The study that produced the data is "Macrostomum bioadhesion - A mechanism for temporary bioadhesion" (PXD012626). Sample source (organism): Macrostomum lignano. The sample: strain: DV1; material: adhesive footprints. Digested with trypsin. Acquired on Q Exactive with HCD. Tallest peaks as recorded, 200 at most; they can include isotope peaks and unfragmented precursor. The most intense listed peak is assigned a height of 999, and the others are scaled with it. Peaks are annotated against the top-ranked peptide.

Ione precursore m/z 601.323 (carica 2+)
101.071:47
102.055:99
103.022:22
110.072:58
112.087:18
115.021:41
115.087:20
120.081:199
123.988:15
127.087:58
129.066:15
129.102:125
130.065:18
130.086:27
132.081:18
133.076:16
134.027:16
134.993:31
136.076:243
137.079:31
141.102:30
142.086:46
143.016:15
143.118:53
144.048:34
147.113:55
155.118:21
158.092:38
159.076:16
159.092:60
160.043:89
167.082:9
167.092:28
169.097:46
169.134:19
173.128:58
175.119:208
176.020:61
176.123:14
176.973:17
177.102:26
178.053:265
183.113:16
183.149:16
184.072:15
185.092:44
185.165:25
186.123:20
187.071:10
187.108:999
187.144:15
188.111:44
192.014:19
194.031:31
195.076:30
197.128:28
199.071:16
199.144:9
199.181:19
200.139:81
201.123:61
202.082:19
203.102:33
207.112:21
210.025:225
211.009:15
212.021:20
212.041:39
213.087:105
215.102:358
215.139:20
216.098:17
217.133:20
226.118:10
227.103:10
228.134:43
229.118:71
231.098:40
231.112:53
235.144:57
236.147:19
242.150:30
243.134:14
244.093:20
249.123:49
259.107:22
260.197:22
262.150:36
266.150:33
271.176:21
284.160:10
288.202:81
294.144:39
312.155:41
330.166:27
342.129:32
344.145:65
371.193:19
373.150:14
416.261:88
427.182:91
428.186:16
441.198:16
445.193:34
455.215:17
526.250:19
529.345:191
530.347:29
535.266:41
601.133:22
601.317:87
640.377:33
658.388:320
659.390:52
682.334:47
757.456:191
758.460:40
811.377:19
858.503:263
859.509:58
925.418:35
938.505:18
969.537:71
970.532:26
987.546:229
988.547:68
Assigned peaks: 175.119 [y1 +R], 288.202 [y2 +L], 416.261 [y3 +Q], 529.345 [y4 +L], 658.388 [y5 +E], 757.456 [y6 +V], 858.503 [y7 +T], 987.546 [y8 +E], 215.102 [b2 +DV], 344.145 [b3 +E], 445.193 [b4 +T], 158.092 [y1-NH3], 271.176 [y2-NH3], 640.377 [y5-H2O], 969.537 [y8-H2O], 427.182 [b4-H2O], 526.250 [b5-H2O], 187.108 [a2], 173.128 [int TV-CO], 183.113 [int TV-H2O], 201.123 [int TV], 203.102 [int ET-CO], 213.087 [int ET-H2O], 215.139 [int EL-CO], 229.118 [int VE], 231.098 [int ET], 242.150 [int LQ], 243.134 [int EL], 312.155 [int VET-H2O], 330.166 [int VET], 371.193 [int ELQ], 101.071 [immonium Q], 102.055 [immonium E], 112.087 [immonium R-NH3], 176.123 [y1 isotope], 188.111 [a2 isotope], 428.186 [b4-H2O isotope], 530.347 [y4 isotope], 659.390 [y5 isotope], 758.460 [y6 isotope], 859.509 [y7 isotope], 970.532 [y8-H2O isotope], 988.547 [y8 isotope]
Top candidate: DVETVELQLR
P(correct): 99%
Modifications: none; Calculated monoisotopic mass: 1200.6350 Da; Intensity explained: 56%; Bonds covered: 8 of 9; Neutral mass: 1200.631 Da; Order taken from the database: D1-V2